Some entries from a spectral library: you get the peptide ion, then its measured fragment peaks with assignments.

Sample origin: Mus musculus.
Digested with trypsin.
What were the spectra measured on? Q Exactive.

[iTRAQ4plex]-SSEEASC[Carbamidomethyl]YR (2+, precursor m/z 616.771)
- 102.055;2 immonium E
- 110.071;10
- 112.087;3 immonium R-NH3
- 133.043;6 immonium C(cam)
- 136.076;15 immonium Y
- 145.108;46 intact tag
- 158.092;10 y1-NH3
- 159.076;3
- 163.119;6
- 175.119;46 y1
- 204.136;3
- 204.145;13 a1
- 206.093;3
- 216.146;2
- 228.183;6
- 230.198;11
- 232.140;18 b1
- 248.070;6
- 258.193;18
- 260.137;3
- 272.172;4
- 274.186;7
- 287.183;2
- 288.120;2 int(EAS)
- 291.214;26
- 296.106;8
- 303.177;3
- 319.174;2 b2
- 321.155;13 y2-NH3
- 324.102;4
- 328.114;3
- 329.230;8
- 330.130;2 int(EEA)
- 338.182;8 y2
- 360.201;3
- 362.252;6
- 372.200;2
- 374.179;18
- 388.268;9
- 390.212;6
- 392.263;3
- 398.252;14
- 400.267;3
- 402.246;2
- 404.299;2
- 410.238;3
- 416.262;18
- 419.184;3
- 420.222;4 a3
- 432.223;7
- 443.237;3
- 448.216;13 b3
- 459.271;3
- 461.250;6
- 468.173;2
- 476.294;3
- 481.186;9 y3-NH3
- 487.264;5
- 487.302;2
- 490.257;5
- 498.215;4 y3
- 501.282;3
- 503.259;11
- 515.296;3
- 517.313;9
- 518.260;6
- 527.295;14
- 545.305;34
- 549.264;3 a4
- 560.318;3
- 568.223;5 y4-NH3
- 577.258;18 b4
- 585.246;7 y4
- 598.375;5
- 607.768;3 precursor-H2O^2
- 608.266;4 precursor-H2O^2 M+1
- 639.261;2 y5-NH3
- 648.296;11 b5
- 656.282;23 y5
- 674.435;5
- 717.323;6 b6-H2O
- 724.366;6
- 735.332;6 b6
- 785.325;15 y6
- 795.400;10
- 867.366;3 a7
- 895.362;3 b7
- 896.363;3 y7-H2O
- 914.366;10 y7
- 932.460;4
- 983.391;3 y8-H2O
- 997.427;5
- 1001.400;34 y8
- 1003.501;4
- 1058.422;3 b8
- 1070.416;11
- 1072.525;3
- 1088.431;100
- 1088.569;4
- 1090.537;10
Est. probability: 99%

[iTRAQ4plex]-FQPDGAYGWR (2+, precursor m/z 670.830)
- 102.055;10
- 110.071;12
- 120.081;11 immonium F
- 133.043;3
- 136.076;28 immonium Y
- 145.108;43 intact tag
- 145.114;7
- 158.093;9 y1-NH3
- 159.092;15 immonium W
- 163.119;8
- 165.055;7
- 175.119;39 y1
- 178.198;4
- 182.081;10
- 198.087;4
- 199.071;4
- 207.138;7
- 213.087;5 int(PD)
- 216.098;5
- 226.082;10
- 232.141;4
- 244.093;7 int(DGA)
- 244.108;9 int(GW)
- 246.156;5
- 247.107;7
- 258.194;4
- 264.182;15 a1
- 270.108;6 int(PDG)
- 272.171;13
- 274.151;12
- 278.175;5
- 288.203;4
- 291.215;35
- 292.177;32 b1
- 293.113;7
- 301.199;6
- 309.204;6
- 313.150;4
- 341.146;9 int(QPD)
- 344.124;5
- 344.171;8 y2-NH3
- 345.225;8
- 359.205;14
- 363.180;4
- 371.739;35
- 381.139;10
- 386.063;4
- 386.252;4
- 386.289;4
- 387.236;19
- 392.242;7 a2
- 401.191;7 y3-NH3
- 404.298;4
- 418.219;6 y3
- 420.234;12 b2
- 438.284;10
- 444.294;6
- 452.178;6
- 472.326;9
- 476.213;6
- 477.288;4
- 495.276;8
- 500.320;29
- 507.234;4
- 516.237;5 y9-H2O^2
- 523.271;8
- 530.392;4
- 549.315;4
- 555.286;4
- 564.255;9 y4-NH3
- 571.357;28
- 581.283;6 y4
- 598.369;5
- 613.307;4
- 632.318;5 b4
- 640.380;12
- 652.321;5 y5
- 658.391;5
- 682.354;5
- 689.336;4 b5
- 709.341;100 y6
- 717.390;6
- 719.314;5
- 742.474;10
- 760.375;6 b6
- 769.420;6
- 787.427;7
- 807.343;4 y7-NH3
- 824.368;13 y7
- 842.385;5
- 904.396;7 y8-NH3
- 916.474;6
- 921.420;94 y8
- 934.401;4
- 947.497;4
- 1031.469;6 y9-H2O
- 1032.456;17 y9-NH3
- 1049.477;20 y9
- 1161.508;4
- 1196.547;55
Est. probability: 99%

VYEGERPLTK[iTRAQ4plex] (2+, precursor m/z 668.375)
- 110.071;6
- 112.087;5 immonium R-NH3
- 136.076;73 immonium Y
- 145.108;53 intact tag
- 175.119;14
- 183.149;6 int(PL-CO)
- 187.071;8 int(EG)
- 188.151;14
- 211.144;5 int(PL)
- 216.146;20
- 216.182;10
- 228.181;13
- 235.144;74 a2
- 244.177;11
- 248.160;7
- 249.159;7
- 251.114;5
- 263.139;24 b2
- 265.118;8 int(YE-CO)
- 287.184;8
- 291.215;79 y1
- 293.112;10 int(YE)
- 298.103;5
- 301.703;5
- 312.191;6 int(PLT)
- 326.146;7
- 343.172;6 int(GER)
- 371.241;7 y5-NH3^2
- 373.232;8
- 374.252;7 y2-H2O
- 378.247;35
- 379.754;17 y5^2
- 392.182;7 b3
- 392.262;61 y2
- 401.227;48
- 403.230;5
- 416.245;9
- 437.178;6
- 442.315;5
- 455.190;6
- 455.270;5
- 458.297;11
- 459.268;7
- 472.301;13
- 472.786;43 y7^2
- 489.279;7
- 500.295;31
- 505.346;39 y3
- 507.291;11
- 536.286;5
- 537.310;12 y8^2
- 602.401;84 y4
- 603.364;29
- 604.327;12
- 604.376;8
- 613.380;6
- 614.401;8
- 618.839;48 y9^2
- 620.374;10
- 635.280;8
- 635.350;6
- 659.360;14
- 659.865;15 precursor-NH3^2
- 672.368;12
- 687.383;9
- 706.352;10 a6
- 716.457;7
- 722.382;24
- 733.460;13
- 734.348;26 b6
- 741.475;15 y5-NH3
- 758.501;6 y5
- 800.464;30
- 831.482;42
- 835.467;21
- 848.484;6
- 907.389;9
- 916.481;8
- 919.523;9
- 927.541;11 y7-NH3
- 929.506;11
- 934.536;5
- 944.570;29 y7
- 964.477;14
- 1017.534;8 a9
- 1038.570;6
- 1045.535;5 b9
- 1055.600;5 y8-H2O
- 1056.583;14 y8-NH3
- 1063.537;38
- 1073.608;38 y8
- 1092.569;37
- 1093.454;5
- 1119.613;5
- 1147.607;5
- 1174.615;12
- 1190.631;8
- 1191.620;100
- 1219.636;5 y9-NH3
- 1236.670;24 y9
Est. probability: 99%